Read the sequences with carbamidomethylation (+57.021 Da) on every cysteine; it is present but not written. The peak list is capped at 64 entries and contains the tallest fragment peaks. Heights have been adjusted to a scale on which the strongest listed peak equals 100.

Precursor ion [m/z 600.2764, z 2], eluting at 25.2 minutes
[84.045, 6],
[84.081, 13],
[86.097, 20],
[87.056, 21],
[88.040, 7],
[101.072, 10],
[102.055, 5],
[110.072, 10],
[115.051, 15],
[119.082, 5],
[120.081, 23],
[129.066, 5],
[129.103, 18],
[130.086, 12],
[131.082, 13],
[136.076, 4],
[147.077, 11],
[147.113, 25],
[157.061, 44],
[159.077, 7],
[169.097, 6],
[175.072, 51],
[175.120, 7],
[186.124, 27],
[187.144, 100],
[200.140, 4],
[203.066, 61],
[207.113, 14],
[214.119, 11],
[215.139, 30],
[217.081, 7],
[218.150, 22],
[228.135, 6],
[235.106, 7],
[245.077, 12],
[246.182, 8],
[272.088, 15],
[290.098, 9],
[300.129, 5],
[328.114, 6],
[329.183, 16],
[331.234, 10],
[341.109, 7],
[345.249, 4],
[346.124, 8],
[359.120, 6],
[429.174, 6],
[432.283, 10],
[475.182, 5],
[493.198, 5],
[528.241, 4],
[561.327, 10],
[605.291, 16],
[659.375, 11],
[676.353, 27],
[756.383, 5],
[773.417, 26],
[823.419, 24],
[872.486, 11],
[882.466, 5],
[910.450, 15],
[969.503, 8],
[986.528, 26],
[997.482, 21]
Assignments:
ion	m/z
y1 +K	147.113
y2 +A	218.150
y3 +I	331.234
y4 +T	432.283
y5 +E	561.327
y6 +D	676.353
y7 +F	823.419
y8 +S	910.450
y9 +S	997.482
b2 +SD	203.066
b3 +S	290.098
y1-H2O	129.103
y1-NH3	130.086
y2-H2O	200.140
b3-H2O	272.088
b4-H2O	359.120
a2	175.072
int. DET-H2O	328.114
int. DET	346.124
E-H2O immonium	84.045
K-NH3 immonium	84.081
L/I immonium	86.097
D immonium	88.040
E immonium	102.055
F immonium	120.081
ID: SDSSFDETIAK (99%)
PTMs: none | Chemical formula: C50H78N12O22 | Monoisotopic mass: 1198.5354 Da | Matched intensity: 44% | Backbone bonds with an ion: 9 of 10 | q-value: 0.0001 | Order not fixed by the main ion series: S1-D2

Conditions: Digestion: trypsin. Frag. method: HCD.